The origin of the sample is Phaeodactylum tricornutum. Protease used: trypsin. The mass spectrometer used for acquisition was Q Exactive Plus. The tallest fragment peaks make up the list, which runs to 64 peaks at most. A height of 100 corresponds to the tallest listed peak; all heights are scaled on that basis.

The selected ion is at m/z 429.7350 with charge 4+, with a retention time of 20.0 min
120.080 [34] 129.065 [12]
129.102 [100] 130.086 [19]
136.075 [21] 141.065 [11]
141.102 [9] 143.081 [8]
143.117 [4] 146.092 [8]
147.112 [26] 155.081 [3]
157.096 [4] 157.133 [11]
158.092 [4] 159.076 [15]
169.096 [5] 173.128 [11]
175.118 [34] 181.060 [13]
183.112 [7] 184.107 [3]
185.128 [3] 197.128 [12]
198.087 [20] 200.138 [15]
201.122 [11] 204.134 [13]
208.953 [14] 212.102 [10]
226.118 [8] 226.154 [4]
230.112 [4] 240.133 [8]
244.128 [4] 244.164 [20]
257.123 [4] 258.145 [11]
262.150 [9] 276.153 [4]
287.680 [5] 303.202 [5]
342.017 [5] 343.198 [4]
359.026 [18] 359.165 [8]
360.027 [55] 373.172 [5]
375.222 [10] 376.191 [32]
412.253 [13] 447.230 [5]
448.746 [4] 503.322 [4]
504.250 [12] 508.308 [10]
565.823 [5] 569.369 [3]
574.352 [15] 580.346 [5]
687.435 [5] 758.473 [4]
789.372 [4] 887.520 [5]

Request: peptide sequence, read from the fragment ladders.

Precursor: m/z 429.7350; charge: 4+; neutral mass: 1714.911 Da.

y ions read from the C-terminal end; the starting point is water plus a proton (19.018):
y1 147.112: +128.094 = K
y2 276.153: +129.041 = E
y3 375.222: +99.069 = V
y4 503.322: +128.100 = K
y5 574.352: +71.030 = A
y6 687.435: +113.083 = L/I
y7 758.473: +71.038 = A
y8 887.520: +129.047 = E
Interval from the last y ion to the full peptide (MH+): 828.40 = residues left unassigned

b series from the N-terminal end, starting value H+ (1.007):
b1 129.065: +128.058 = A with the terminal +57.02
b2 257.123: +128.058 = Q

Given the precursor mass, the b ion at 257.123 and the y ion at 887.520 break bonds that are 572.28 apart: residues left unassigned

Combined: [Carbamidomethyl]-AQ[572.28 Da]EALAKVEK. These steps give only the mass of each gap. Mass does not tell L from I, so L stands for either.

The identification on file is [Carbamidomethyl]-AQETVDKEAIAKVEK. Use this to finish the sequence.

ETVDK weighs 572.281, for the gap of 572.28.
Whole peptide: calculated 1714.910 Da, measured 1714.911.

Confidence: 90%
What each peak is: 147.112 = y1, 276.153 = y2, 375.222 = y3, 503.322 = y4, 574.352 = y5, 287.680 = y5^2, 687.435 = y6, 758.473 = y7, 887.520 = y8, 508.308 = y9^2, 565.823 = y10^2, 129.065 = b1, 257.123 = b2, 129.102 = y1-H2O, 130.086 = y1-NH3, 258.145 = y2-H2O